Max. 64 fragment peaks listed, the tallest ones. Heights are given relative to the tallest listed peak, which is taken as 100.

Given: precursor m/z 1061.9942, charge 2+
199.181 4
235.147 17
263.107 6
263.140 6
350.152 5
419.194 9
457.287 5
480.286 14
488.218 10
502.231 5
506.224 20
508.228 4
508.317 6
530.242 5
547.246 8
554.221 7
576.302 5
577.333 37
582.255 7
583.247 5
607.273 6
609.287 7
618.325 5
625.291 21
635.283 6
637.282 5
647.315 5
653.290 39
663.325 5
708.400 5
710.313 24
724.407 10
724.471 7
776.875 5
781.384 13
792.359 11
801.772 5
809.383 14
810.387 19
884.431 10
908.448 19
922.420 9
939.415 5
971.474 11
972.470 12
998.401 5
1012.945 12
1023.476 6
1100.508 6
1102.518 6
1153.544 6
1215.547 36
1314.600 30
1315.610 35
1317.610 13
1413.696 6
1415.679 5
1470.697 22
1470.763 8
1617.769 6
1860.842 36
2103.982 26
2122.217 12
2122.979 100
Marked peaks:
| m/z | ion |
|---|---|
| 480.286 | y4 |
| 577.333 | y5 |
| 724.407 | y6 |
| 884.431 | y7 |
| 971.474 | y8 |
| 1100.508 | y9 |
| 1215.547 | y10 |
| 1314.600 | y11 |
| 1470.697 | y13 |
| 1617.769 | y14 |
| 1860.842 | y16 |
| 263.140 | b2 |
| 506.224 | b4 |
| 653.290 | b5 |
| 710.313 | b6 |
| 809.383 | b7 |
| 908.448 | b8 |
| 1023.476 | b9 |
| 922.420 | y16-NH3 2+ |
| 488.218 | b4-H2O |
| 635.283 | b5-H2O |
| 792.359 | b7-NH3 |
| 235.147 | a2 |
| 781.384 | a7 |
| 2122.979 | precursor |
| 419.194 | internal-DFGV |
| 972.470 | y8 isotope |
| 1315.610 | y11 isotope |
Putative peptide: YVQDFGVVDESC(cam)FPYVAK
Probability: 99%
Other contenders: nothing close
PTMs: carbamidomethylation on C12 | Chemical formula: C98H139N21O30S | Calculated mass: 2121.9717 Da | Mass error: +1.0 ppm | Explained intensity: 68% | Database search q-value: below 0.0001 | Protein: Cathepsin C (ctsc, A0A8C9Y5W9)

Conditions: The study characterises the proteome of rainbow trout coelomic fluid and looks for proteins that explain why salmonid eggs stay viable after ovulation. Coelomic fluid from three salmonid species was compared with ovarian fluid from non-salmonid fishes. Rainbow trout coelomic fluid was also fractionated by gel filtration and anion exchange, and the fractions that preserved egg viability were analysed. Peptides were produced with trypsin as the protease. Recorded on timsTOF Pro.